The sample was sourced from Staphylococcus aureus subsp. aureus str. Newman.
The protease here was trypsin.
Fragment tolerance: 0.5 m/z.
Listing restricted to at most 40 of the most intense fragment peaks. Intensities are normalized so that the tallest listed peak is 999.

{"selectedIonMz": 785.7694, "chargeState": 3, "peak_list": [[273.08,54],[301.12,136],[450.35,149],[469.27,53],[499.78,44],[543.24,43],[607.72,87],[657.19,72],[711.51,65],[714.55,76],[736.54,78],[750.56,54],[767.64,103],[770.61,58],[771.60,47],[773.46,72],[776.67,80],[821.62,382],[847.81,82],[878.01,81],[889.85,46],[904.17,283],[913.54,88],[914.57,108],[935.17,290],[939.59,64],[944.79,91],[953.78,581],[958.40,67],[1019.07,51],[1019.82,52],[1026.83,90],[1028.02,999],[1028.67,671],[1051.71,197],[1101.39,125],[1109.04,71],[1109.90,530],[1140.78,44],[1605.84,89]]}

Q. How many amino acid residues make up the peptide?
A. A total of 21 residues.

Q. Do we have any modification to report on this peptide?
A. Yes (a heavy SILAC label on R13 and a heavy SILAC label on K21).

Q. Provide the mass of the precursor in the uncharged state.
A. With 1.00728 as the proton mass, (m/z − 1.00728) × 3 = 2354.286 Da.

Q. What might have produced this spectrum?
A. HYWNIGIAADTDR[Label:13C(6)15N(4)]GLLVPVVK[Label:13C(6)15N(2)]
Certainty: very strong, 99%

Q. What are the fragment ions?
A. 273.08 a2, 301.12 b2 or b4^2, 450.35 y4, 469.27 b3-18, 607.72 y11^2, 714.55 b5, 736.54 y14^2, 821.62 y16^2, 847.81 b15^2, 878.01 y17^2, 904.17 b16^2, 935.17 y18^2, 944.79 b17-18^2, 953.78 b17^2, 1026.83 b9, 1028.02 y19^2, 1051.71 b19^2, 1101.39 b20^2, 1109.90 y20^2

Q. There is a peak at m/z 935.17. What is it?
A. m/z 935.17 is y18^2: the last 18 residues (NIGIAADTDRGLLVPVVK), charge 2+.

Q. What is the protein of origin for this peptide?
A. Dihydrolipoyllysine-residue acetyltransferase component of pyruvate dehydrogenase complex (pdhC, Q59821), residues 290 to 310.